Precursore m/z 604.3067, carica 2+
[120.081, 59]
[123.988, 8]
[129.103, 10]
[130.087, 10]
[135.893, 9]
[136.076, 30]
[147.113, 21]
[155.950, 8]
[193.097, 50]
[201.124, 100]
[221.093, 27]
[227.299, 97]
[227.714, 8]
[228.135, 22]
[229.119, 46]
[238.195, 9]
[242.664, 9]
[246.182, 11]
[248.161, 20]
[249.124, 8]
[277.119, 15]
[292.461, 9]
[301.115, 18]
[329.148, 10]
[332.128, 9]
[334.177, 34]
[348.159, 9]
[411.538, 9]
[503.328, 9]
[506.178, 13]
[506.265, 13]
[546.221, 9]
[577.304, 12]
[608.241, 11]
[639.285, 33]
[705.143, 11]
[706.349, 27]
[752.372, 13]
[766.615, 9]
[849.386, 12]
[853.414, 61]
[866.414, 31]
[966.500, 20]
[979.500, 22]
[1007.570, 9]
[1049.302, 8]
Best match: DLLNLC[+45.9877]EITK (confidence 0.99)
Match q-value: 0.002
Neutral mass: 1206.599 Da
Stretches of unproven order: D1-L2, C6-I8
Labelled peaks:
[120.081, 59] ?
[123.988, 8] ?
[129.103, 10] y(1)-H2O
[130.087, 10] y(1)-NH3
[135.893, 9] ?
[136.076, 30] ?
[147.113, 21] y(1)
[155.950, 8] ?
[193.097, 50] ?
[201.124, 100] a(2)
[221.093, 27] ?
[227.299, 97] ?
[227.714, 8] ?
[228.135, 22] ?
[229.119, 46] b(2)
[238.195, 9] ?
[242.664, 9] ?
[246.182, 11] ?
[248.161, 20] y(2)
[249.124, 8] ?
[277.119, 15] ?
[292.461, 9] ?
[301.115, 18] ?
[329.148, 10] ?
[332.128, 9] ?
[334.177, 34] ?
[348.159, 9] ?
[411.538, 9] ?
[503.328, 9] ?
[506.178, 13] internal-NLC[+45.9877]E
[506.265, 13] ?
[546.221, 9] ?
[577.304, 12] ?
[608.241, 11] ?
[639.285, 33] y(5)
[705.143, 11] ?
[706.349, 27] ?
[752.372, 13] y(6)
[766.615, 9] ?
[849.386, 12] y(7)-NH3
[853.414, 61] ?
[866.414, 31] y(7)
[966.500, 20] ?
[979.500, 22] y(8)
[1007.570, 9] ?
[1049.302, 8] ?

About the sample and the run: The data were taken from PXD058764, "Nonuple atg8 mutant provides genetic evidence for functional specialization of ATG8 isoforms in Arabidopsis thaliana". The origin of the sample is Arabidopsis thaliana. Sample details: strain: Col-0; material: seedlings, 7-day-old; extract: streptavidin pull-down of biotinylated proteins, on-bead trypsin digest. Peptides were produced with trypsin as the protease. Peptides were fragmented with HCD and the spectra were recorded on Orbitrap Exploris 480.